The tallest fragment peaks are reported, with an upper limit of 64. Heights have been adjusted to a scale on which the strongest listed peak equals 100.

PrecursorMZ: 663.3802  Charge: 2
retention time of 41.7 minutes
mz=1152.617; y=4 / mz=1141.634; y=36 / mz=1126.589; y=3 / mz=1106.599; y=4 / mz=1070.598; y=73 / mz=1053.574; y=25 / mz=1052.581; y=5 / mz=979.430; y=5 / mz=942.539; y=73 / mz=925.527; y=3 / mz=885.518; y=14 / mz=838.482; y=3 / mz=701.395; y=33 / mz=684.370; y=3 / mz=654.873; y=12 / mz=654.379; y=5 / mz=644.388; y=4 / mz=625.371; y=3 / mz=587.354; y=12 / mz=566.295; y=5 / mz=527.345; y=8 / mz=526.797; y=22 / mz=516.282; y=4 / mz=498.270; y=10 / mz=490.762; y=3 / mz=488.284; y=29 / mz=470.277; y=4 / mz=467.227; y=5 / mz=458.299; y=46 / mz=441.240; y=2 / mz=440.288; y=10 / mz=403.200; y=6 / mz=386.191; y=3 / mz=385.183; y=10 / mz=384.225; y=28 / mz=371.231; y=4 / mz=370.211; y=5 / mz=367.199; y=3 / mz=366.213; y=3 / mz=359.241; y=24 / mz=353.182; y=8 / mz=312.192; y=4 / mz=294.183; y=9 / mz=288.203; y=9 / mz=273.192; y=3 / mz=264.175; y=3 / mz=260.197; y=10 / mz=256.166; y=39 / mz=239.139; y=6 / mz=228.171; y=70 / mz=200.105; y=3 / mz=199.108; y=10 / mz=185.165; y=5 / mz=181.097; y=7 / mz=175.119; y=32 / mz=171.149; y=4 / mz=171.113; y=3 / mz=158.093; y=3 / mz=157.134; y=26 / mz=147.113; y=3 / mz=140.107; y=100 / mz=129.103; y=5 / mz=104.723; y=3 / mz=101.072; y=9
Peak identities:
y1	175.12
y2	288.20
y3	359.24
y4	488.28
y5	587.35
y5^2	294.18
y6	701.40
y7	885.52
y8	942.54
y9	1070.60
y10	1141.63
b2	256.17
b3	384.23
b5	625.37
b6^2	370.21
b7	838.48
y1-NH3	158.09
y4-H2O	470.28
y6-NH3	684.37
y9-H2O	1052.58
y9-NH3	1053.57
y9-H2O^2	526.80
b2-NH3	239.14
b3-H2O	366.21
b3-NH3	367.20
a1	157.13
a2	228.17
parent-H2O^2	654.38
parent-NH3^2	654.87
internal-AQ	200.11
imm Q	101.07
Interpretation: K[+56.0262]AQGK[+56.0262]NVEAIR - probable, 85%
Molecular formula: C57H100N18O18; From protein: ER membrane protein complex subunit 2 (EMC2, Q15006); Protein positions: 132-142; Observed mass: 1324.746 Da; Order taken from the database: none

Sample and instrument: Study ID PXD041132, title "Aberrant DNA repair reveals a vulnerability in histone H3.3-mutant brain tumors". Sample from Homo sapiens. Sample conditions: strain: U2OS; material: cells (histone gel bands from total extract). enzyme=trypsin. Mass spectrometer Q Exactive HF, fragmentation HCD.